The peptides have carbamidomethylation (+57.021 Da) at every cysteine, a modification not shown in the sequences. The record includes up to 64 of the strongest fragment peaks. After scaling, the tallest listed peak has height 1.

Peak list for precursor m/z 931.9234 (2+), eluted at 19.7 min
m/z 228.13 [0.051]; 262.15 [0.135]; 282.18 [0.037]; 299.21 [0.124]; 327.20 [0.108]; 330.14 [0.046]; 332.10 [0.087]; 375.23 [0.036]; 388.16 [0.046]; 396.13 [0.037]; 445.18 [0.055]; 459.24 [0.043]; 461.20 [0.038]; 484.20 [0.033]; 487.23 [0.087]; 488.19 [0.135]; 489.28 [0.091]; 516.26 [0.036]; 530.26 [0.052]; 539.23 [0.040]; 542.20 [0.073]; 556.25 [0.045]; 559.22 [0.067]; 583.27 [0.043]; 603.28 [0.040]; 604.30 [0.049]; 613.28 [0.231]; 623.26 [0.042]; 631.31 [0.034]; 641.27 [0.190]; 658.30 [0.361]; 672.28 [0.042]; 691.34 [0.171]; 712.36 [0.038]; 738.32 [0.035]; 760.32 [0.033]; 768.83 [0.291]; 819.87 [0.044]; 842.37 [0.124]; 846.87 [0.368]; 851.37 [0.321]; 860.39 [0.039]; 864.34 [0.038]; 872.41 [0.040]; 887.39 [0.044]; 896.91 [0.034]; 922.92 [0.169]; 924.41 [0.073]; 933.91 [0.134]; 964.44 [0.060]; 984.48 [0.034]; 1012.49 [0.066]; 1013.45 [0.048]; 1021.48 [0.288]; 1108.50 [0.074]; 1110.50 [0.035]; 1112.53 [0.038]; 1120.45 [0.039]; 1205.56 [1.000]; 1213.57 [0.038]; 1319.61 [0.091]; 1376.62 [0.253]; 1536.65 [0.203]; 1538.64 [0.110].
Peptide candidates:
1. AVGVCGNPSGLCSDNISR, high, 99%
PTMs: only the fixed ones
Theoretical neutral mass: 1861.8411 Da
Explained intensity: 70%
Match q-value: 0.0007
Specificity: one end was not made by the enzyme
Peak annotations: 228.13 is b3; 262.15 is y2; 299.21 is a4; 327.20 is b4; 375.23 is y3; 487.23 is b5; 489.28 is y4; 603.28 is y11^2; 604.30 is y5; 641.27 is b7-17; 658.30 is b7; 691.34 is y6; 738.32 is b8-17; 760.32 is y14-17^2; 768.83 is y14^2; 842.37 is b9; 846.87 is y16^2; 851.37 is y7; 887.39 is y17-18^2; 922.92 is precursor-18^2; 964.44 is y8; 1012.49 is b11; 1021.48 is y9; 1108.50 is y10; 1205.56 is y11; 1319.61 is y12; 1376.62 is y13; 1536.65 is y14

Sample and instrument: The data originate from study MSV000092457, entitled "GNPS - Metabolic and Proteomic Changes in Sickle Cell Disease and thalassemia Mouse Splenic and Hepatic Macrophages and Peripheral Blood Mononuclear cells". The material is from Mus musculus. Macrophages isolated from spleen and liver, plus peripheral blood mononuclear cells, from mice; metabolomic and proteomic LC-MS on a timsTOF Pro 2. Sample conditions: material: spleen macrophages; health: beta-thalassemia; genotype: Hbbth3/+ (heterozygous beta1/beta2 globin deletion). The protein sample was treated with trypsin for digestion. Which instrument? timsTOF Pro 2.